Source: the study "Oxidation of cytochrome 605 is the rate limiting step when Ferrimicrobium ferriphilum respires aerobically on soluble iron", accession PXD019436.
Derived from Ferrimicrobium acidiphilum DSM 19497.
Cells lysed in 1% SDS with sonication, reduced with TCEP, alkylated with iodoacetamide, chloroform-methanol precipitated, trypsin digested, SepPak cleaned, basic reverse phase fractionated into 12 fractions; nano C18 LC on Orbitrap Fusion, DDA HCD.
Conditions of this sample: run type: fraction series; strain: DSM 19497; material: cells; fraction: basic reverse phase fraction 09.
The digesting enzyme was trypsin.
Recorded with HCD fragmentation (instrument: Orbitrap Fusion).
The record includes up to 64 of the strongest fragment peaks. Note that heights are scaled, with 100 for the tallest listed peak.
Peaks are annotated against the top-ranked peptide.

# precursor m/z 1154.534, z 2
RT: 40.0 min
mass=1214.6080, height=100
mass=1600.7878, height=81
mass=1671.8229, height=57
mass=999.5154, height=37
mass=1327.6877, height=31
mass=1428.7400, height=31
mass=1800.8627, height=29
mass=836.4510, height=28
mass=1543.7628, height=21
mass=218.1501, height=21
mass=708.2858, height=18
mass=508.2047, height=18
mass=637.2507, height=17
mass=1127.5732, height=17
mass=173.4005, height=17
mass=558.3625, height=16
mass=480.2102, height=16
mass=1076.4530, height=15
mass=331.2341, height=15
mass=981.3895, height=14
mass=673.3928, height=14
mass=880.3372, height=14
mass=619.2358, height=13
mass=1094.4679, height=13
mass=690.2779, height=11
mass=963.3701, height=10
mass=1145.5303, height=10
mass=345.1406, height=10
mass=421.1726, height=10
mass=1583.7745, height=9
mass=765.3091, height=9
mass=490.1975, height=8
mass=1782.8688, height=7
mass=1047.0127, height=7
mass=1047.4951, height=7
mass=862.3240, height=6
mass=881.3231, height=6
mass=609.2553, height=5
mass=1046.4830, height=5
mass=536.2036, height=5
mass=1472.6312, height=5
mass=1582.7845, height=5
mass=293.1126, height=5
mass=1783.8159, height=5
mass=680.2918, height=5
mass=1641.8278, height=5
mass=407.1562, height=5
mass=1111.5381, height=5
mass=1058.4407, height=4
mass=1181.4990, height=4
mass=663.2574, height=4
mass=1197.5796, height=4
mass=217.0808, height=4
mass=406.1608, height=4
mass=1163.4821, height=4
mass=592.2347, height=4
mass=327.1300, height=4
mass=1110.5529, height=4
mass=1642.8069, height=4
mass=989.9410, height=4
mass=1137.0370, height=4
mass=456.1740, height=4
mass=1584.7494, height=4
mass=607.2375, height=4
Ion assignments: 1214.6080 (y10); 1600.7878 (y14); 1671.8229 (y15); 999.5154 (y8); 1327.6877 (y11); 1428.7400 (y12); 1800.8627 (y16); 836.4510 (y7); 1543.7628 (y13); 218.1501 (y2); 708.2858 (b7); 508.2047 (b5); 637.2507 (b6); 1127.5732 (y9); 558.3625 (y5); 480.2102 (a5); 1076.4530 (b11-H2O); 331.2341 (y3); 981.3895 (b10); 673.3928 (y6); 880.3372 (b9); 619.2358 (b6-H2O); 1094.4679 (b11); 690.2779 (b7-H2O); 963.3701 (b10-H2O); 1145.5303 (p-H2O^2); 345.1406 (b4); 421.1726 (int. AGYE); 1583.7745 (y14-NH3); 765.3091 (b8); 490.1975 (b5-H2O); 1782.8688 (y16-H2O); 862.3240 (b9-H2O); 609.2553 (a6); 1472.6312 (b14); 1582.7845 (y14-H2O); 293.1126 (int. YE); 680.2918 (a7); 407.1562 (int. DAGY); 1181.4990 (b12); 1197.5796 (y10-NH3); 217.0808 (b2); 1163.4821 (b12-H2O); 327.1300 (b4-H2O); 1110.5529 (y9-NH3)
Peptide matches:
1. TDAGYEAGDTISQYYDNLIAK (firm)
Modifications: none
Molecular formula: C101H150N24O38
Calculated monoisotopic mass: 2307.0543 Da
Intensity explained: 89%
Bonds covered: 16 of 20
Protein: biotin carboxylase (accA1, A0A0D8FYI1)
Protein's organism: Ferrimicrobium acidiphilum